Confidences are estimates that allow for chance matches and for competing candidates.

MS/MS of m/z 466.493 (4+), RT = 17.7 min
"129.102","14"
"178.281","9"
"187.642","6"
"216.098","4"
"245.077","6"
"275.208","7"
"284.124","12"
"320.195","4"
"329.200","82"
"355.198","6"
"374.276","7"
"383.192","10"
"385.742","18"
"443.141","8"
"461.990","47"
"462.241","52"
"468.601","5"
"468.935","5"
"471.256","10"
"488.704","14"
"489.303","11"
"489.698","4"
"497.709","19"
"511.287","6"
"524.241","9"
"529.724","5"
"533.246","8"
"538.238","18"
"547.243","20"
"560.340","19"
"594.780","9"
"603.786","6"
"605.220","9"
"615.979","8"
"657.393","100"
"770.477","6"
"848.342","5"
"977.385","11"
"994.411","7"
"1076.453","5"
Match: QSDEYKNEVLPADVKK
Posterior probability: 99%
Modified residues: none; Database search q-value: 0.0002; Measured neutral mass: 1861.943 Da; Order taken from the database: Q1-S2, D3-E4, Y5-E8
Fragment ions:
"129.102","14" y1-H2O
"178.281","9" none
"187.642","6" y3(2+)
"216.098","4" b2
"245.077","6" int. DE
"275.208","7" y2
"284.124","12" int. PAD
"320.195","4" y6-H2O(2+)
"329.200","82" y6(2+)
"355.198","6" none
"374.276","7" y3
"383.192","10" int. PADV
"385.742","18" y7(2+)
"443.141","8" b4-NH3
"461.990","47" parent-H2O(4+)
"462.241","52" parent-NH3(4+)
"468.601","5" y12(3+)
"468.935","5" y12(3+) M+1
"471.256","10" int. KNEV
"488.704","14" b8-H2O(2+)
"489.303","11" y4
"489.698","4" none
"497.709","19" b8(2+)
"511.287","6" int. PADVK
"524.241","9" none
"529.724","5" none
"533.246","8" none
"538.238","18" b9-H2O(2+)
"547.243","20" b9(2+)
"560.340","19" y5
"594.780","9" b10-H2O(2+)
"603.786","6" b10(2+)
"605.220","9" b5-H2O
"615.979","8" none
"657.393","100" y6
"770.477","6" y7
"848.342","5" b7-NH3
"977.385","11" b8-NH3
"994.411","7" b8
"1076.453","5" b9-NH3

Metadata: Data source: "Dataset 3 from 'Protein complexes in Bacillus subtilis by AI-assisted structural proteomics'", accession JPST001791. In terms of species, the sample is from Bacillus subtilis subsp. subtilis str. 168. Conditions of this sample: strain: 168; material: cells, soluble proteome; treatment: in-cell crosslinking with DSSO; extract: crosslinked peptides enriched by cation exchange and size exclusion chromatography. Proteins were proteolysed with trypsin. Recorded on Orbitrap Fusion Lumos.